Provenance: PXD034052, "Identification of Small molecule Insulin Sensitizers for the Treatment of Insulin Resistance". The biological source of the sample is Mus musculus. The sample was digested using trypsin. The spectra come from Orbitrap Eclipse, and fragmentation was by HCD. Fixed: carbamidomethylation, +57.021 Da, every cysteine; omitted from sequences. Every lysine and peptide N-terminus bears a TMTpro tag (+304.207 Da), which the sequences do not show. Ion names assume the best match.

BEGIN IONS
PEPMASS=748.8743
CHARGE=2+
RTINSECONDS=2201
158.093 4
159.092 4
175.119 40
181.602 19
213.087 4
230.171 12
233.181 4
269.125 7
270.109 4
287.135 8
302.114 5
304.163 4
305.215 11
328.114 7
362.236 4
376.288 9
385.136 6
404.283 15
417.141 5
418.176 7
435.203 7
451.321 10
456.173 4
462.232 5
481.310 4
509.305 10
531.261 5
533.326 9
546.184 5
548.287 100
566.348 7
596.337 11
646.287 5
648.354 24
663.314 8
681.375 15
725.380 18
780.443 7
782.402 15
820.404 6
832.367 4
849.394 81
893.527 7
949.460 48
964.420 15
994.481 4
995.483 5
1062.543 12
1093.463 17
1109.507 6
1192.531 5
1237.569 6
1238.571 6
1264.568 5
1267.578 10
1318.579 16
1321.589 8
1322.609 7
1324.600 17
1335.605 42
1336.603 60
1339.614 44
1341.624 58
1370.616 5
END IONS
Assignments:
158.093	y1-NH3
159.092	imm(W)
175.119	y1
287.135	y2-NH3
302.114	internal-DW
304.163	y2
305.215	cleaved tag
376.288	a1
404.283	b1
417.141	internal-DWD
418.176	y3-NH3
435.203	y3
531.261	y4-NH3
533.326	b2
546.184	internal-EDWD
548.287	y4
646.287	y5-NH3
648.354	b3
663.314	y5
832.367	y6-NH3
849.394	y6
949.460	b5
964.420	y7
1062.543	b6
1093.463	y8
Putative peptide: VEDWDLMER
ID confidence: 99%
Mods: only the fixed ones
Precursor mass error: +2.6 ppm
Backbone bonds with an ion: 8 of 8
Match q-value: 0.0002
Observed mass: 1495.734 Da
Residues whose order the peaks leave open: none